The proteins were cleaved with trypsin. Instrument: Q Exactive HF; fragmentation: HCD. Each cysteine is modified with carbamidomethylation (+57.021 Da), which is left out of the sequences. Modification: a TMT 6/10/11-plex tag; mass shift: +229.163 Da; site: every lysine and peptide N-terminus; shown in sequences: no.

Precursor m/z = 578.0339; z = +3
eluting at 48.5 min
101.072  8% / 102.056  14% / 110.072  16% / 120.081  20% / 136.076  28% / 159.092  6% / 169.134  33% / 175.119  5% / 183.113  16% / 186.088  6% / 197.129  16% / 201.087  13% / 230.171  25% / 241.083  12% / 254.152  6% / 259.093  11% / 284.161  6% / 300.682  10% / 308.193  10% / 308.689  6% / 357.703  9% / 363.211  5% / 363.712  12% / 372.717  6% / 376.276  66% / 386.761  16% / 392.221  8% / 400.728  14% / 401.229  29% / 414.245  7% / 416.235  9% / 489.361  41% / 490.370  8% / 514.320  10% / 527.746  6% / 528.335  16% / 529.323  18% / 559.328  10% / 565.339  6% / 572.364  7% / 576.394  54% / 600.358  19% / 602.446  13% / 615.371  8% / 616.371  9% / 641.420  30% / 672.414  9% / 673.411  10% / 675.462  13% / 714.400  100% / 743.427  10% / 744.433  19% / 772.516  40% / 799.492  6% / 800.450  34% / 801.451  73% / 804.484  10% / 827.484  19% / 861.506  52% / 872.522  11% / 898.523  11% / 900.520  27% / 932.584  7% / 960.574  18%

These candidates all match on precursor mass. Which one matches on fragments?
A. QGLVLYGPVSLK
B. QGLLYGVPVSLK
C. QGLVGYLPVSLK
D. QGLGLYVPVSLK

B
Per candidate, the matched b and y ions number 8 for A, 11 for B, 8 for C and 9 for D.

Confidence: confident
Assignments: 101.072 (imm Q); 136.076 (imm Y); 230.171 (tag ion); 254.152 (GVP internal); 284.161 (PVS internal); 376.276 (y1+); 386.761 (y5++); 489.361 (y2+); 528.335 (b3+); 576.394 (y3+); 641.420 (b4+); 675.462 (y4+); 772.516 (y5+); 804.484 (b5+); 861.506 (b6+); 932.584 (a7+); 960.574 (b7+)